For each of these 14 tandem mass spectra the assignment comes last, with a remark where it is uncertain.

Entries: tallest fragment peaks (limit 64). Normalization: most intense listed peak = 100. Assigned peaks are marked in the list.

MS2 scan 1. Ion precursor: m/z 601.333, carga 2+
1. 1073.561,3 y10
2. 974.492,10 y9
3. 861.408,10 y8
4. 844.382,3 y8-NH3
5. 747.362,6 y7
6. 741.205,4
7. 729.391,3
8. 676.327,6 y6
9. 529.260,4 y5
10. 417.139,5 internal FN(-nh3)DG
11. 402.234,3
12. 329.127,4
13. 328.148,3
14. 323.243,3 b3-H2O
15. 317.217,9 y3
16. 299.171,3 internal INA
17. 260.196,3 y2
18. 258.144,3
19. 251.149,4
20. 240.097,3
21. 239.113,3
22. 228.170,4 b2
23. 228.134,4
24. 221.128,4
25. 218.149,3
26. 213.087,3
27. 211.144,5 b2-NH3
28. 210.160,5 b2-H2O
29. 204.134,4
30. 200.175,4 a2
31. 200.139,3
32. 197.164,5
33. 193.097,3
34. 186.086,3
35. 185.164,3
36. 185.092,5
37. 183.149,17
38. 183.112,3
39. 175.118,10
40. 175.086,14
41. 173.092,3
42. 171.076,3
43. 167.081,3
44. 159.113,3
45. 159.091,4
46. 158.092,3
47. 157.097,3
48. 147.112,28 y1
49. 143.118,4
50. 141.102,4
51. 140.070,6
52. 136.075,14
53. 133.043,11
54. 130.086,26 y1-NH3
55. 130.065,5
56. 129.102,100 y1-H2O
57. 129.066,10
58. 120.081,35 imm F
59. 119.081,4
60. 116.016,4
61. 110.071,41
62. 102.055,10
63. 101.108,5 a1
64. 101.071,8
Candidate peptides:
1) KVINAFN(-nh3)DGLK (prob. 70%)
2) something else (prob. 30%)
Measured neutral mass: 1200.651 Da

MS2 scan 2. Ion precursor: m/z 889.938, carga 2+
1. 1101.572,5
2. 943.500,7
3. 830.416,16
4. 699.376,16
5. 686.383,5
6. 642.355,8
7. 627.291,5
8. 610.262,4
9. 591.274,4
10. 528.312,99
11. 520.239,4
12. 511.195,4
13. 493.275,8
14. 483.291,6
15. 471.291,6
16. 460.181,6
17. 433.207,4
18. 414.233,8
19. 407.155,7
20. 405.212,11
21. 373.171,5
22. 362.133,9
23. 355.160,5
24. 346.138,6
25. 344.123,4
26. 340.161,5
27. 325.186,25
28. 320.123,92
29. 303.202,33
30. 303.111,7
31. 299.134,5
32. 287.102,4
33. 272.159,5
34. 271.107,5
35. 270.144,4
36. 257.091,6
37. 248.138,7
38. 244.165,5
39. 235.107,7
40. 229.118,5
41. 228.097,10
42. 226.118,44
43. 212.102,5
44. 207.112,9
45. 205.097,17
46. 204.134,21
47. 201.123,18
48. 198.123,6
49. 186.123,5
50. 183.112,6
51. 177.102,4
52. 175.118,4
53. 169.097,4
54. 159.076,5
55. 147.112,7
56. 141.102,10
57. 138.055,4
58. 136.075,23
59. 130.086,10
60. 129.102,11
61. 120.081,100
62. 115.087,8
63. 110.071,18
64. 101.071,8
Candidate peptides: unidentified
Measured neutral mass: 1777.861 Da

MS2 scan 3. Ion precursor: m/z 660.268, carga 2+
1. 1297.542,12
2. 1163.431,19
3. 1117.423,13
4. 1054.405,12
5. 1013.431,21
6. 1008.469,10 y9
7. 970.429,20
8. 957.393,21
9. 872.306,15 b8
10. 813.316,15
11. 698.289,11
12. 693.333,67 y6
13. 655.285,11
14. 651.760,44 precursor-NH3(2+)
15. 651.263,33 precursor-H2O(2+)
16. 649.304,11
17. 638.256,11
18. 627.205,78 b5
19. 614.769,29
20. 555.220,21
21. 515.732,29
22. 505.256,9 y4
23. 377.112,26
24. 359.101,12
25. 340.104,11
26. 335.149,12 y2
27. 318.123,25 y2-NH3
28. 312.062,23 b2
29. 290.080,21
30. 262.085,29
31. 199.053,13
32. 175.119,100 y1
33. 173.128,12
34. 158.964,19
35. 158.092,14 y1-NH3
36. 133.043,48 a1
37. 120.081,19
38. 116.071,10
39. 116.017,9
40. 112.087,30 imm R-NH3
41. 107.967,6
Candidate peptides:
1) C(cam)ESLDSTGLC(cam)R, carrying a sodium ion in place of a proton (+21.982 Da) at an undetermined site (prob. 90%)
Measured neutral mass: 1318.521 Da

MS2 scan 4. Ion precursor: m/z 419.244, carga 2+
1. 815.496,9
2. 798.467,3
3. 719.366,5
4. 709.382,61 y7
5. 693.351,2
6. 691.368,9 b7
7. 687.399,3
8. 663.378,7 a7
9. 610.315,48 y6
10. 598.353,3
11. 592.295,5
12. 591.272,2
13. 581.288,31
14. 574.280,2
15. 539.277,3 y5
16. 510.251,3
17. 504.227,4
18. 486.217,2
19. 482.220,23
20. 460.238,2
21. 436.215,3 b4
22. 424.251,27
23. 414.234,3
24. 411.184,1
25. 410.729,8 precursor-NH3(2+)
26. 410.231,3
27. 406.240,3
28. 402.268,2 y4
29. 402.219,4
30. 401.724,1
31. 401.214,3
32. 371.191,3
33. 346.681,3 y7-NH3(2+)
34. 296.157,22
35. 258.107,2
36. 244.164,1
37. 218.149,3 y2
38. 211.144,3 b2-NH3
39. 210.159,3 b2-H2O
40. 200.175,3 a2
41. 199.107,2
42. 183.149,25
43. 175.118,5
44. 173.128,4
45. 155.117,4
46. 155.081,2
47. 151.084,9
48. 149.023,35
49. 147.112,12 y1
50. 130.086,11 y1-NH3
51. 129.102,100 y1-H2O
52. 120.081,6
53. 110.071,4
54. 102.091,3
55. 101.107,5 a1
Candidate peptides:
1) KVADALAK with a sodium ion in place of a proton (+21.982 Da) (unlocalised) (prob. 90%)
Measured neutral mass: 836.473 Da

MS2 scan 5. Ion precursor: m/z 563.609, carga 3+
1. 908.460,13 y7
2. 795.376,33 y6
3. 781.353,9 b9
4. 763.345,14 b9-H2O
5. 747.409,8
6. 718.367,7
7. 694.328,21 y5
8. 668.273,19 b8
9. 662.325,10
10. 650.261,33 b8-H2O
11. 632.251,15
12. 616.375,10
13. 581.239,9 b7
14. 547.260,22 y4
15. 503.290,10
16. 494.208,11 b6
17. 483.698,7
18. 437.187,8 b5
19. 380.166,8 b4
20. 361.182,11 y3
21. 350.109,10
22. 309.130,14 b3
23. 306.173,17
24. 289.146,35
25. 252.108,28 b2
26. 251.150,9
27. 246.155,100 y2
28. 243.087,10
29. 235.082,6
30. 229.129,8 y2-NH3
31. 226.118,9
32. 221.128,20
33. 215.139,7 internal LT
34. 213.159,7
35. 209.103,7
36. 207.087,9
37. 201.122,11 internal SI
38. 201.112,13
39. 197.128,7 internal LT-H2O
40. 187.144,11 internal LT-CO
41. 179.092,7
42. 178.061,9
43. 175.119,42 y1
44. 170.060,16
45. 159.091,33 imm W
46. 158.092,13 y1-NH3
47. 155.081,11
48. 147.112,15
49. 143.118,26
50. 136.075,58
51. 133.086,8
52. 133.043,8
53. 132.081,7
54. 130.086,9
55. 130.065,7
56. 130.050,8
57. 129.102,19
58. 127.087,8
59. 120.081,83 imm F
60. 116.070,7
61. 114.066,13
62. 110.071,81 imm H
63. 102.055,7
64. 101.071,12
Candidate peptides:
1) (cam)-GHGAGGSSILTFWDAR (prob. 65%)
2) GH(cam)GAGGSSILTFWDAR (prob. 10%)
3) something else (prob. 25%)
The site of the modification is ambiguous.
Measured neutral mass: 1687.805 Da

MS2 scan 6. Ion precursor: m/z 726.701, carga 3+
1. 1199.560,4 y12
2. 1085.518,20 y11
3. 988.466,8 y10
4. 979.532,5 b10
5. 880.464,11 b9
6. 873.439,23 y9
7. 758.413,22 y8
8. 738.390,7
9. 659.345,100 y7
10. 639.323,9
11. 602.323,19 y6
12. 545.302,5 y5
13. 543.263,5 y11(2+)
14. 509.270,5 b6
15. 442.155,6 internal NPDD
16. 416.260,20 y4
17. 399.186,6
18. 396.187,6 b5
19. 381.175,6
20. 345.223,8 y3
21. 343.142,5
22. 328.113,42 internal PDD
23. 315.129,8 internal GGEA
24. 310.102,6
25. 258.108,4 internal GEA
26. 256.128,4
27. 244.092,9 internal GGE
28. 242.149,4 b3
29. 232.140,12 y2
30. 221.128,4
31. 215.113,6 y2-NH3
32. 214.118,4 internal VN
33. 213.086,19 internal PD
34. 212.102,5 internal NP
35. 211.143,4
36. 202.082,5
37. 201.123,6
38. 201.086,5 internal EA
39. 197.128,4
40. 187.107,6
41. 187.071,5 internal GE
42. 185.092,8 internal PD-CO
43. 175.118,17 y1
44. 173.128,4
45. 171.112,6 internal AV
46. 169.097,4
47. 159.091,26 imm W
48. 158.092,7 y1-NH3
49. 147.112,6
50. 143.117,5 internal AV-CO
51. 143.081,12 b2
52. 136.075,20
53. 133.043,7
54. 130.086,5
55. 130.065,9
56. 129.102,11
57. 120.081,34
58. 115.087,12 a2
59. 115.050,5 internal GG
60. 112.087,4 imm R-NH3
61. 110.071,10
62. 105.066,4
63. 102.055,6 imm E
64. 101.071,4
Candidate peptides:
1) AAVN(-nh3)GLWGKVNPDDVGGEALGR (prob. 65%)
2) something else (prob. 35%)
Measured neutral mass: 2177.081 Da

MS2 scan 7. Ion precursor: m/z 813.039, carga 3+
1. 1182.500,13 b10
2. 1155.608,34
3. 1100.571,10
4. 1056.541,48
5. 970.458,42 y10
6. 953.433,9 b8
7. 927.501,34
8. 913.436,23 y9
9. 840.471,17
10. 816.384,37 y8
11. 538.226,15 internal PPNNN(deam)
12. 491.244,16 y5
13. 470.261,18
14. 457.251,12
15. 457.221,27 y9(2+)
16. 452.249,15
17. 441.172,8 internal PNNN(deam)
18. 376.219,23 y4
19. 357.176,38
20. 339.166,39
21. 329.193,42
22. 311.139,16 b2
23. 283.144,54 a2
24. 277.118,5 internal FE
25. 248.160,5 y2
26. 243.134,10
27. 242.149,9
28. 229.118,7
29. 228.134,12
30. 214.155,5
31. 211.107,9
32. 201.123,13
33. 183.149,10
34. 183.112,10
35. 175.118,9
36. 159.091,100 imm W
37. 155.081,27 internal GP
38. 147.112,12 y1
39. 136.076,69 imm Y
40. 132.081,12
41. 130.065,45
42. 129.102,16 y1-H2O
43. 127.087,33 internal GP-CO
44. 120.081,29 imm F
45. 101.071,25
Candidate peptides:
1) YFENGKDVNDWVGPPNNN(deam)GATK (prob. 90%)
Modified residues: deamidation on N18
Measured neutral mass: 2436.095 Da

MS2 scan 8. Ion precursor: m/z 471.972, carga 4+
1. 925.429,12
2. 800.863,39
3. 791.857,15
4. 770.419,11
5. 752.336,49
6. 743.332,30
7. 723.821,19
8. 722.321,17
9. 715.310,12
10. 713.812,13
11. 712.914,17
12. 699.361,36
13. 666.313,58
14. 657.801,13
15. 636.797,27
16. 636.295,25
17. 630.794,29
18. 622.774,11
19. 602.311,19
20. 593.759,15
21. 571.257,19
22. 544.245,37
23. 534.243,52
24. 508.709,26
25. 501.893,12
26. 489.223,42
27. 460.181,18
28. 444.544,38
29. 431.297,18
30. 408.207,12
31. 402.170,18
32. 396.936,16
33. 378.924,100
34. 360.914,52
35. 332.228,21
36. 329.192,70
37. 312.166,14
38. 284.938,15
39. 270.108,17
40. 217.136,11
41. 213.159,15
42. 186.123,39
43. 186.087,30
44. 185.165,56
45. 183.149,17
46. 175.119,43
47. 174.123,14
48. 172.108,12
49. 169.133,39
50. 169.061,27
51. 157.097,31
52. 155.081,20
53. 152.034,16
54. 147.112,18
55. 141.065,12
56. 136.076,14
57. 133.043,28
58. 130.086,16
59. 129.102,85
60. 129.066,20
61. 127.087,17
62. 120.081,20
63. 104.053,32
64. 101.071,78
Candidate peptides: unidentified
Measured neutral mass: 1883.859 Da

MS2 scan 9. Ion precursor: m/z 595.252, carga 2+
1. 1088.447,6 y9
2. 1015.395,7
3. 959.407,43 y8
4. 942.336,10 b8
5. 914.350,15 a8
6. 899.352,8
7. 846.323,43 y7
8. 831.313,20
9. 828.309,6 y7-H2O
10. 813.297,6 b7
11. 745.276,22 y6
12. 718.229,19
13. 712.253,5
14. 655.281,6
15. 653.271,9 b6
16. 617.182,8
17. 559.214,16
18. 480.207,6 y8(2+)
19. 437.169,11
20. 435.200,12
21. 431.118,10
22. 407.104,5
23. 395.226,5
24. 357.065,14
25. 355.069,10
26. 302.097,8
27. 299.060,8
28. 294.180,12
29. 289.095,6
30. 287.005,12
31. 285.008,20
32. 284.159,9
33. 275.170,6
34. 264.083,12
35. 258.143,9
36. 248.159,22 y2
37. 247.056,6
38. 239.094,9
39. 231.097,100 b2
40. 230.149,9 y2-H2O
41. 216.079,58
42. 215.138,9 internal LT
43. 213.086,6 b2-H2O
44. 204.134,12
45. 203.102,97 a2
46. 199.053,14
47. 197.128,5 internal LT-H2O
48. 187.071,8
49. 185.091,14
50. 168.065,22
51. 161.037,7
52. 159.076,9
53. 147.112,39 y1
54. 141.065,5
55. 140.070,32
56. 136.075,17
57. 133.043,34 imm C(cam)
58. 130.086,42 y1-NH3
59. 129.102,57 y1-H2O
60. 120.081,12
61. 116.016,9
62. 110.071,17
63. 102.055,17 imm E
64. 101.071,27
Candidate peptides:
1) TELTADC(cam)ETK, carrying a sodium ion in place of a proton (+21.982 Da) at an undetermined site (prob. 90%)
Measured neutral mass: 1188.489 Da

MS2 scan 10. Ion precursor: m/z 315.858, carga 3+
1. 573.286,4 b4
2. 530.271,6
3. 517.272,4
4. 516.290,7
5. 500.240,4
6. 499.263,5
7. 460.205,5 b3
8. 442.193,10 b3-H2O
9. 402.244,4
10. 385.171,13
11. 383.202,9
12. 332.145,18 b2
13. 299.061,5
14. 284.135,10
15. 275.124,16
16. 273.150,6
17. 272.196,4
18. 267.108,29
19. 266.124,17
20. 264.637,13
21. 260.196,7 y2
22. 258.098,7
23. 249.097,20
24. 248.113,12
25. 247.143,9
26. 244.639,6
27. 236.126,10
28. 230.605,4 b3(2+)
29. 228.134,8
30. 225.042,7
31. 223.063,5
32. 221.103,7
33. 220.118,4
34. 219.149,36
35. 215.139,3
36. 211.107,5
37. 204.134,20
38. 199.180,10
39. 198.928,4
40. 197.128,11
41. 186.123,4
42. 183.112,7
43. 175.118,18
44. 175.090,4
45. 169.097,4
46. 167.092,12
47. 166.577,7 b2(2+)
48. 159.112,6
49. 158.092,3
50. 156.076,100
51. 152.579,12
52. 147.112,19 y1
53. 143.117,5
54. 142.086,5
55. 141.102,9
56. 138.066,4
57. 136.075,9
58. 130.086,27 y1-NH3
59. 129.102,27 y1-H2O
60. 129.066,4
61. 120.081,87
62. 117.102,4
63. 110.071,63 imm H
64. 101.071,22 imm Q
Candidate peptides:
1) HH(cam)QIIIK (prob. 25%)
2) (cam)-HHQIIIK (prob. 10%)
3) H(cam)HQIIIK (prob. 10%)
4) something else (prob. 55%)
The site of the modification is ambiguous.
Measured neutral mass: 944.552 Da

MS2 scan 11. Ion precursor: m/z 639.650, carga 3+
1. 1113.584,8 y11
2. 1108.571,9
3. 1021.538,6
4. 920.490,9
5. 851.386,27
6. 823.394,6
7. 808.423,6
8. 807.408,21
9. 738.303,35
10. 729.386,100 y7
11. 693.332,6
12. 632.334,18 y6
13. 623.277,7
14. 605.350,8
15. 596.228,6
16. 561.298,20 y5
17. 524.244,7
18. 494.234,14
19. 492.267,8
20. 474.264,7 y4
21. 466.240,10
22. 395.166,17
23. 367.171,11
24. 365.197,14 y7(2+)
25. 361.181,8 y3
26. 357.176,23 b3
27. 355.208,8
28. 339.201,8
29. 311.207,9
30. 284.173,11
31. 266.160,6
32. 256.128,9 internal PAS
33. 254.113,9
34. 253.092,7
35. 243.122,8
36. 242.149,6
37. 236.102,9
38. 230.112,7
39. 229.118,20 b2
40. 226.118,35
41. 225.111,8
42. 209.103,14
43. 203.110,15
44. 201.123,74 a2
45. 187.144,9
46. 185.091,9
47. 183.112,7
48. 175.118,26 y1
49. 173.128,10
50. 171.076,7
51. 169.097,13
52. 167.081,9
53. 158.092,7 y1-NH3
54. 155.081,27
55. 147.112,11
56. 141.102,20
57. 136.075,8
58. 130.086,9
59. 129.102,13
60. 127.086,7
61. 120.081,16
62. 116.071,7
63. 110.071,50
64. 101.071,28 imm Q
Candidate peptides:
1) DIQMTQSPSSLPASLGER (prob. 99%)
Modified residues: none
From protein: Ig-like domain-containing protein (ENSRNOG00000066082, A0A8I5ZXY4)
Measured neutral mass: 1915.928 Da

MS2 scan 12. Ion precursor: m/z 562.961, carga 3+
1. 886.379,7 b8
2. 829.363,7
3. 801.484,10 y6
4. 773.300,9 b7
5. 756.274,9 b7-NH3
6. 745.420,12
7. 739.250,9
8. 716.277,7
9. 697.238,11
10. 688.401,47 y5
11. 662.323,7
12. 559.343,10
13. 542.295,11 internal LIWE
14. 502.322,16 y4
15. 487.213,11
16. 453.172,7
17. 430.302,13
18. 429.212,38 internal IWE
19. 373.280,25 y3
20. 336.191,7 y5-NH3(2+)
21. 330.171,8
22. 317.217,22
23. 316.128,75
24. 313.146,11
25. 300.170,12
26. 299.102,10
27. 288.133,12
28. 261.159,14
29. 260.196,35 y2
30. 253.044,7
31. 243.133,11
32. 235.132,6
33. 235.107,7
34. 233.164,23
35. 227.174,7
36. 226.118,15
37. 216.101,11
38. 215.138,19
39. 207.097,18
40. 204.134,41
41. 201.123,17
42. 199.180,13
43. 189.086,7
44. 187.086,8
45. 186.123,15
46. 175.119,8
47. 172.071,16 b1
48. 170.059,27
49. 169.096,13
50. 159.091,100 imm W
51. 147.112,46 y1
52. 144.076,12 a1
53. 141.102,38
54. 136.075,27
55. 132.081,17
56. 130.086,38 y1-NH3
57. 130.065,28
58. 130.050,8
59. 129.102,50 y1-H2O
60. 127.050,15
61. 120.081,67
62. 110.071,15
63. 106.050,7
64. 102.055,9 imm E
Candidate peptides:
1) (cam)-NGDGKEDLIWEILK (prob. 35%)
2) NGDGKE(cam)DLIWEILK (prob. 10%)
3) NGDGK(cam)EDLIWEILK (prob. 10%)
4) NGDGKED(cam)LIWEILK (prob. 10%)
5) something else (prob. 35%)
The site of the modification is ambiguous.
Measured neutral mass: 1685.861 Da

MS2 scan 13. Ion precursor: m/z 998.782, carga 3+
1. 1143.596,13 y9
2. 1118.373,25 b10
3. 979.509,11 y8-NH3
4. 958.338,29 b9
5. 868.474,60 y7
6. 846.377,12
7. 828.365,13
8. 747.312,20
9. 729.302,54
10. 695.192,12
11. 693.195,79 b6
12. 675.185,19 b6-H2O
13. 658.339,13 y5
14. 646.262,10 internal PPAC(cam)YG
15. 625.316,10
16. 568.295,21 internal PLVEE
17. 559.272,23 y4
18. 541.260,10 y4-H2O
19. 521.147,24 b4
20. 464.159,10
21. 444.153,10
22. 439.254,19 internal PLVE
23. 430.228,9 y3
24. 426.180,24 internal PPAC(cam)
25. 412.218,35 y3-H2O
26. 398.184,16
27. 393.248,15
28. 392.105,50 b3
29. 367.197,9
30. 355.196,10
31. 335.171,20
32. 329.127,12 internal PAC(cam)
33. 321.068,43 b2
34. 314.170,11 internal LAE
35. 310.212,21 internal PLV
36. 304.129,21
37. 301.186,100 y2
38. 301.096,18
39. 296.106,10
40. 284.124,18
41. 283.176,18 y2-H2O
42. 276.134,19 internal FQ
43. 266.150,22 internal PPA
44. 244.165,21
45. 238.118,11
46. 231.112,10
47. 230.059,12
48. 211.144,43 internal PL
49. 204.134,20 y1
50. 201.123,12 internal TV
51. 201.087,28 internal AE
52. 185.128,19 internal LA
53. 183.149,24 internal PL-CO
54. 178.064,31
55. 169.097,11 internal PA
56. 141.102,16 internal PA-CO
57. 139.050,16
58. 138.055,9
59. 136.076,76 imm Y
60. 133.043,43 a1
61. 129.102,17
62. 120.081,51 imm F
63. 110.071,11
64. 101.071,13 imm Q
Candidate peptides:
1) C(cam)C(cam)AEGDPPAC(cam)YGTVLAEFQPLVEEPK(cam) (prob. 30%)
2) something else (prob. 70%)
Measured neutral mass: 2993.324 Da

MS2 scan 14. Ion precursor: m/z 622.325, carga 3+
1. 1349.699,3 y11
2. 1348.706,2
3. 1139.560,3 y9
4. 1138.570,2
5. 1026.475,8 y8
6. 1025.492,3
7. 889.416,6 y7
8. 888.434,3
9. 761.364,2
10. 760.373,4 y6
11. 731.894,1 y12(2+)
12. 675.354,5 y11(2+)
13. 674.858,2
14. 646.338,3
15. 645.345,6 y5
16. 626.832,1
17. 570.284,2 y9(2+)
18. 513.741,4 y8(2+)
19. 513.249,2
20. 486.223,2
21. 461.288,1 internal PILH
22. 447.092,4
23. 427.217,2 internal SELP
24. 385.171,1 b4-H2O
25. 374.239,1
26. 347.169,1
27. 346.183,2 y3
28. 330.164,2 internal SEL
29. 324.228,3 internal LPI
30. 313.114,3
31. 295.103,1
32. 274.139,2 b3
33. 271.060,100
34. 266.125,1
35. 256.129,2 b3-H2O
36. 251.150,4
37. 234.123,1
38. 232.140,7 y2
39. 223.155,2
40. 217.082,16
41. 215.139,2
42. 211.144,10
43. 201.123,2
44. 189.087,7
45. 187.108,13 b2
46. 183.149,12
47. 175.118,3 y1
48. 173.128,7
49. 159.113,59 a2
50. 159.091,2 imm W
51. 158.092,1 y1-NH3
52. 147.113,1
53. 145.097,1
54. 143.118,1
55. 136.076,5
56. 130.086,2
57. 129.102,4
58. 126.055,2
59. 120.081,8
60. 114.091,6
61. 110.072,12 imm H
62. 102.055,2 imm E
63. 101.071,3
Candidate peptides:
1) SVSELPILHQ(deam)DWLNGR (prob. 55%)
2) SVSELPILHQDWLN(deam)GR (prob. 40%)
The site of the modification is ambiguous.
Measured neutral mass: 1863.953 Da

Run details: The biological material was derived from Rattus norvegicus. The protease used was trypsin.